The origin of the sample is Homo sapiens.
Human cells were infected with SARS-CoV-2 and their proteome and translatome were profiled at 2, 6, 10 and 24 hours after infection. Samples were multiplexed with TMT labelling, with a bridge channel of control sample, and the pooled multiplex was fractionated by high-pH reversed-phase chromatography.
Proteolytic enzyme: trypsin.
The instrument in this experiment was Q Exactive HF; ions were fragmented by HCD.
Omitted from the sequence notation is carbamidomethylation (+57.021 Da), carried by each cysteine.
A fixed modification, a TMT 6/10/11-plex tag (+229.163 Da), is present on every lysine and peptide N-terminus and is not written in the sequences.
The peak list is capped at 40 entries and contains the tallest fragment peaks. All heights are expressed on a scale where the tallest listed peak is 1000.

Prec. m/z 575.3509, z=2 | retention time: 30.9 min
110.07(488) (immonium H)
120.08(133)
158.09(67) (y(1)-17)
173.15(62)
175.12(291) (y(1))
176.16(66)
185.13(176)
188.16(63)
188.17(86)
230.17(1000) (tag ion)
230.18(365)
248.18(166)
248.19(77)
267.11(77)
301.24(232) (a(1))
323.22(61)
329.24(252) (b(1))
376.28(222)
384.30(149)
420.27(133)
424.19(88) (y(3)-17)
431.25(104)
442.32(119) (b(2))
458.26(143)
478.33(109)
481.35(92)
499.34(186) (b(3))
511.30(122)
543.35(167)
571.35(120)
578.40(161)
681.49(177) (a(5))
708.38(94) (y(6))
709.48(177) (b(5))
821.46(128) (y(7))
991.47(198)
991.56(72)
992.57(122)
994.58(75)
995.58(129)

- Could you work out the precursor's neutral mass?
  Applying (m/z − 1.00728) × 2 yields 1148.687 Da.

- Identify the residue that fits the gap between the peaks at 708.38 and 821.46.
  Observed 113.08, residue mass 113.08, matched to leucine or isoleucine (L/I).

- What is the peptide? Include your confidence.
  VLGPIHER
Conf.: 99%

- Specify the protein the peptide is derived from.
  UDP-N-acetylglucosamine--dolichyl-phosphate N-acetylglucosaminephosphotransferase (DPAGT1, Q9H3H5), residues 370 to 377.

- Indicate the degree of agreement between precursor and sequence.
  The theoretical value, m/z 575.3507, yields a relative error of +0.3 ppm.

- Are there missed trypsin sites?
  No, none.

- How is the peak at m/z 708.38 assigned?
  m/z: 708.38 | Ion: y(6) | Description: the last 6 residues (GPIHER), charge 1+